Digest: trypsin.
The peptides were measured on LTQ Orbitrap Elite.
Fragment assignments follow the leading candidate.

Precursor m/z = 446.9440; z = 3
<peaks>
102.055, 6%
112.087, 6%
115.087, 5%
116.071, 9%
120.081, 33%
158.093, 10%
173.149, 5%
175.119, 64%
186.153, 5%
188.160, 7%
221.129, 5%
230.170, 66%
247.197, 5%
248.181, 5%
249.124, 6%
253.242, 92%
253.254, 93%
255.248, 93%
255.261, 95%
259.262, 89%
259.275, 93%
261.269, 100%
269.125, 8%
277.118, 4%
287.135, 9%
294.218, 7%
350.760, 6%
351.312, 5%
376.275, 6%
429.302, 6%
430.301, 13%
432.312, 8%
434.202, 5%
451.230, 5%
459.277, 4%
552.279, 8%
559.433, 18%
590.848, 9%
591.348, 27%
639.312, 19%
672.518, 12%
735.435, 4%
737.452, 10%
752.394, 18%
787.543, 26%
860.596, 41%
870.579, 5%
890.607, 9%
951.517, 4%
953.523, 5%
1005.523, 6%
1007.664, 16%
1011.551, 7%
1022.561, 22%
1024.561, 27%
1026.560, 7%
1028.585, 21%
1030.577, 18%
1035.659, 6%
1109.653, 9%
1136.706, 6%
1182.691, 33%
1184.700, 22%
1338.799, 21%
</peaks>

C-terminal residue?
Arginine (R)

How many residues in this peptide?
It has 7 residues.

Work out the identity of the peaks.
175.119 y1 +R, 451.230 y3 +FE, 552.279 y4 +T, 639.312 y5 +S, 752.394 y6 +I, 294.218 b1 2+ +(tmt)-K(tmt), 350.760 b2 2+ +I, 787.543 b3 +S, 1035.659 b5 +TF, 158.093 y1-NH3, 287.135 y2-NH3, 434.202 y3-NH3, 870.579 b4-H2O, 559.433 a1, 672.518 a2, 1007.664 a5, 102.055 imm(E), 112.087 imm(R-NH3), 120.081 imm(F), 230.170 whole tag

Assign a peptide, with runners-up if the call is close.
1) (tmt)-K(tmt)ISTFER 99%

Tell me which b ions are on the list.
b1, b2, b3 and b5.

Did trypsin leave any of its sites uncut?
Missed cleavage count: 1; located after K1.

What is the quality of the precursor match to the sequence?
Computed m/z 446.9430, giving +2.2 ppm error.